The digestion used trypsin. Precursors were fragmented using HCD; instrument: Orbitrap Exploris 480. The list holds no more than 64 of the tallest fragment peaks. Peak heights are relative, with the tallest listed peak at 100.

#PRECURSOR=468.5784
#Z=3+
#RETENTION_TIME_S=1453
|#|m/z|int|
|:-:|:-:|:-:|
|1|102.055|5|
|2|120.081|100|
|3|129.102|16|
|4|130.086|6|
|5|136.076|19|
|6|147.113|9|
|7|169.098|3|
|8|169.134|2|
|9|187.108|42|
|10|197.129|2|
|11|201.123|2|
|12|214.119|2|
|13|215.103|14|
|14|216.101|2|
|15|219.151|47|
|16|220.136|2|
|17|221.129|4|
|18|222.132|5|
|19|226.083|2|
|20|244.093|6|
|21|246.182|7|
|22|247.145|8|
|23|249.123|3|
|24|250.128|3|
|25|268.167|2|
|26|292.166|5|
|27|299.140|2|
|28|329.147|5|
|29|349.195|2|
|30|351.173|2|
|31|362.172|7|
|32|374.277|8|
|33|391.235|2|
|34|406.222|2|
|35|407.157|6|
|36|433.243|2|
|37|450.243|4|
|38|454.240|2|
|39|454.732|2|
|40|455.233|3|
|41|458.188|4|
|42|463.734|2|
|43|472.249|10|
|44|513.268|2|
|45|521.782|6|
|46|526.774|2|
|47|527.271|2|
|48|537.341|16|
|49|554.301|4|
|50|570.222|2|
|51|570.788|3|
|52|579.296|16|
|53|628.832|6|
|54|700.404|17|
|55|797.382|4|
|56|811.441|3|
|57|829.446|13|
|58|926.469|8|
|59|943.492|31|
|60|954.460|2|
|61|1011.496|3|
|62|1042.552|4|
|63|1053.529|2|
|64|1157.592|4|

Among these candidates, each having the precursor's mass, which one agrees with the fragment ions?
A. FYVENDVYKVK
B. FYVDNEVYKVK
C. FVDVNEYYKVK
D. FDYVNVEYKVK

C
b and y ions with a match: 6 for A, 5 for B, 15 for C and 5 for D.

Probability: 99%
Identified fragments: 102.055 [immonium E] | 120.081 [immonium F] | 129.102 [y1-18] | 130.086 [y1-17] | 136.076 [immonium Y] | 147.113 [y1] | 187.108 [int. VD-28] | 214.119 [int. VN] | 215.103 [int. VD] | 219.151 [a2] | 226.083 [int. NE-18] | 244.093 [int. NE] | 246.182 [y2] | 247.145 [b2] | 292.166 [int. YK] | 329.147 [int. DVN] | 362.172 [b3] | 374.277 [y3] | 391.235 [int. YKV] | 406.222 [y6-18^2] | 407.157 [int. NEY] | 455.233 [int. YYK] | 458.188 [int. DVNE] | 463.734 [y7-17^2] | 472.249 [y7^2] | 513.268 [y8-17^2] | 521.782 [y8^2] | 537.341 [y4] | 554.301 [int. YYKV] | 570.222 [int. NEYY] | 570.788 [y9-17^2] | 579.296 [y9^2] | 628.832 [y10^2] | 700.404 [y5] | 811.441 [y6-18] | 829.446 [y6] | 926.469 [y7-17] | 943.492 [y7] | 1042.552 [y8] | 1157.592 [y9]